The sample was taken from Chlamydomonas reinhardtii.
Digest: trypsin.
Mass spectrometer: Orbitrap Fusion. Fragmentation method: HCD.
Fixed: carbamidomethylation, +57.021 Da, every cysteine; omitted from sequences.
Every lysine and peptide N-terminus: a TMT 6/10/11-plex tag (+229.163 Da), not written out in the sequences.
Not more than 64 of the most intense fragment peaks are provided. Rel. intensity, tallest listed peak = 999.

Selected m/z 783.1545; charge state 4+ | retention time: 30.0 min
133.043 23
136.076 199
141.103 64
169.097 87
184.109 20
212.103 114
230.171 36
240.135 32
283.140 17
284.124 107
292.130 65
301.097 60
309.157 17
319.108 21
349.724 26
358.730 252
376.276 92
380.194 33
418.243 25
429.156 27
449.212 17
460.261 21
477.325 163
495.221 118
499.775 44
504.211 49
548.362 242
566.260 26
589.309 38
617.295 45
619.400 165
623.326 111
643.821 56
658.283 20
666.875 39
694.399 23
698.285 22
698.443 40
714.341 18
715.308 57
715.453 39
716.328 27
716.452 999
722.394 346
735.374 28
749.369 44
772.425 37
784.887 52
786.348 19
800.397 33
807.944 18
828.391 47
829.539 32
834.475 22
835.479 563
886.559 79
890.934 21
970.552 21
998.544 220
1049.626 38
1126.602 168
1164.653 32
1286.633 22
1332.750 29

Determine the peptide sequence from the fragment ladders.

Converting the precursor at m/z 783.1545 (4+) to neutral mass gives 3128.589 Da.

Take water plus a proton (19.018) as the start and read the y series from the C-terminus:
y1 376.276: +357.258 = K(+229.16)
y2 477.325: +101.049 = T
y3 548.362: +71.037 = A
y4 619.400: +71.038 = A
y5 716.452: +97.052 = P
y6 829.539: +113.087 = L/I
y7 886.559: +57.020 = G
y8 1049.626: +163.067 = Y
y9 1164.653: +115.027 = D
y11 1332.750: +168.097 = a gap, perhaps A + P
Whole peptide (MH+) minus the last y ion: 1796.85 = a gap (residues unknown)

The b ladder begins at 1.007 (a proton) and is read from the N-terminus:
b2 460.261: +459.254 = a gap, perhaps E + T, or M + V, after taking off the terminal +229.16
b3 623.326: +163.065 = Y
b4 722.394: +99.068 = V
b5 835.479: +113.085 = L/I
b6 998.544: +163.065 = Y
b7 1126.602: +128.058 = Q
b8 1286.633: +160.031 = C(+57.02)

Between the cleavages of b 1286.633 and y 1332.750, by the precursor mass: 511.22 = a gap (residues unknown)

Sequence with mass gaps: {459.254}YVLYQC{511.22}{168.097}DYGLPAATK. Leu and Ile weigh the same, so both are written L.

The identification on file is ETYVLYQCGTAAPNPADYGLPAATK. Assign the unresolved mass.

459.254: [+229.1629]-ET, 459.253 by calculation
511.22: GTAAPN, 511.239 by calculation
168.097: PA, 168.090 by calculation
Whole peptide: calculated 3128.589 Da, measured 3128.589.

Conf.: 0.99
Assigned peaks:
ion	m/z
imm. C(cam)	133.04
imm. Y	136.08
int AP-CO	141.10
int AP	169.10
int PN-CO	184.11
int PN	212.10
intact tag	230.17
int AAP	240.14
int APN	283.14
int PAD	284.12
int YQ	292.13
int CGT-H2O	301.10
int PNP	309.16
int CGT	319.11
y(5)-H2O 2+	349.72
y(5) 2+	358.73
y(1)	376.28
int APNP	380.19
b(2)	460.26
y(2)	477.33
int PNPAD	495.22
int PADYG	504.21
y(3)	548.36
int PADYGL	617.30
y(4)	619.40
b(3)	623.33
int PNPADY	658.28
y(11) 2+	666.88
a(4)	694.40
y(5)-H2O	698.44
y(5)	716.45
b(4)	722.39
y(13) 2+	772.43
y(14) 2+	807.94
y(6)	829.54
b(5)	835.48
y(7)	886.56
a(6)	970.55
b(6)	998.54
y(8)	1049.63
b(7)	1126.60
y(9)	1164.65
b(8)	1286.63
y(11)	1332.75